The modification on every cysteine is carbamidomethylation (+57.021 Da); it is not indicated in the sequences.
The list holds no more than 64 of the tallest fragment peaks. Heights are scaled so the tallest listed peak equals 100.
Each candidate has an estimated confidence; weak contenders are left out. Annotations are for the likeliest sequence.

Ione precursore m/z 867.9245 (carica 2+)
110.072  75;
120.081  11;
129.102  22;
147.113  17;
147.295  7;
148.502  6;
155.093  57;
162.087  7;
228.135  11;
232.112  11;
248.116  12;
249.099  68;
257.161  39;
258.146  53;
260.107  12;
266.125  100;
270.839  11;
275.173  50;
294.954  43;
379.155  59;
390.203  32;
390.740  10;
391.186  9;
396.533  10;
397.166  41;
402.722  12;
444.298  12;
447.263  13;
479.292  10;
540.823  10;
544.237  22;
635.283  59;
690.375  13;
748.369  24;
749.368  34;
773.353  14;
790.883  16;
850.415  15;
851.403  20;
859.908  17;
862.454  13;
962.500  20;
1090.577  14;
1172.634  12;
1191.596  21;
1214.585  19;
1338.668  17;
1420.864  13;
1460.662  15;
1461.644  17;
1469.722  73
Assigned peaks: b(2) (266.13); imm H (110.07); y(12) (1469.72); b(2)-NH3 (249.10); b(3)-H2O (379.16); y(5) (635.28); y(2)-NH3 (258.15); y(2) (275.17); b(3) (397.17); y(2)-H2O (257.16); y(3) (390.20); y(6) (748.37); y(1)-H2O (129.10); b(4) (544.24); y(10) (1191.60); y(8) (962.50); b(10) (1214.59); y(11) (1338.67); y(1) (147.11); y(13)-NH3++ (790.88); b(12) (1460.66); y(9) (1090.58); b(6) (773.35); b(2)-H2O (248.12); int. QM (260.11); int. QM-CO (232.11); int. LN (228.14); imm F (120.08)
Likeliest peptide: HQMFTQTLLNMDQK - 99%
Modified residues: none
Calculated monoisotopic mass: 1733.8229 Da
Error: +6.6 ppm
Share of listed intensity explained: 71%
Source protein: Caspase-5 (CASP5, P51878)
Position in protein: 126-139

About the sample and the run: Source organism: Homo sapiens. Fragmentation mode: HCD.